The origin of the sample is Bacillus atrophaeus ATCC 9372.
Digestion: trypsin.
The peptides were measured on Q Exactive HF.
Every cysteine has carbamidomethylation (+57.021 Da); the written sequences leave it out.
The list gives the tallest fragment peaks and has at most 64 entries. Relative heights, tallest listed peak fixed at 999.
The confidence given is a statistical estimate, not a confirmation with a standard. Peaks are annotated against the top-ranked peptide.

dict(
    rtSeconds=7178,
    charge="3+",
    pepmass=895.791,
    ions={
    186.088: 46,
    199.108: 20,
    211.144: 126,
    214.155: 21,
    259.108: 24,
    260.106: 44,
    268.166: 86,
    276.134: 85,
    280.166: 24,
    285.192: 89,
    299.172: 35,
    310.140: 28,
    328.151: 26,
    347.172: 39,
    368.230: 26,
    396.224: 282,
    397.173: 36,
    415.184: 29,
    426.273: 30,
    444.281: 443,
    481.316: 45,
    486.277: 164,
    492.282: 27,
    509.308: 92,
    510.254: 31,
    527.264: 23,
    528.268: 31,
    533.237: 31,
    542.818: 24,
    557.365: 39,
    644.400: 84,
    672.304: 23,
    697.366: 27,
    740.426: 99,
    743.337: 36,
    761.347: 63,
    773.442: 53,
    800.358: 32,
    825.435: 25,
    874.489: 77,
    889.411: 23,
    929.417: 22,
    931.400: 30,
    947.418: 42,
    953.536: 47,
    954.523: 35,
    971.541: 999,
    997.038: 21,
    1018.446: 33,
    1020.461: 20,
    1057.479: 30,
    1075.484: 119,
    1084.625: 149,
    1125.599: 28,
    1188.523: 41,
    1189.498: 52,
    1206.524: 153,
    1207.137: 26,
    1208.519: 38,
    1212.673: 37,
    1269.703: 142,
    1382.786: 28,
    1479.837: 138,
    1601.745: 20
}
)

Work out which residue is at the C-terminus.
K, lysine.

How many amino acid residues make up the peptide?
It contains 25 residues.

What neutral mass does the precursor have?
In daltons, 2684.351, from (m/z − 1.00728) × 3.

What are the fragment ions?
186.088 internal GQ, 199.108 internal PT, 211.144 internal PL, 259.108 b2-17, 260.106 internal AGM, 268.166 internal PLG, 276.134 b2, 299.172 internal LGQ, 310.140 internal PTE-18, 328.151 internal PTE, 347.172 b3, 396.224 internal PLGQ, 415.184 internal GELD, 426.273 y4-18, 444.281 y4, 486.277 y9^2, 509.308 internal PLGQL, 528.268 internal PTESL, 533.237 b5, 542.818 y10^2, 557.365 y5, 644.400 y6, 740.426 y14^2, 743.337 b7-18, 761.347 b7, 773.442 y7, 874.489 y8, 929.417 b8-18, 947.418 b8, 953.536 y9-18, 954.523 y9-17, 971.541 y9, 1057.479 b10-18, 1075.484 b10, 1084.625 y10, 1188.523 b11-18, 1189.498 b11-17, 1206.524 b11, 1212.673 y11, 1269.703 y12, 1382.786 y13, 1479.837 y14, 1601.745 b15

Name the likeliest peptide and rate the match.
#1 FQAGELDWAGMPLGQLPTESLPSLK [99%]

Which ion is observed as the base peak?
It is y9 at m/z 971.541: the last 9 residues (PTESLPSLK), charge 1+.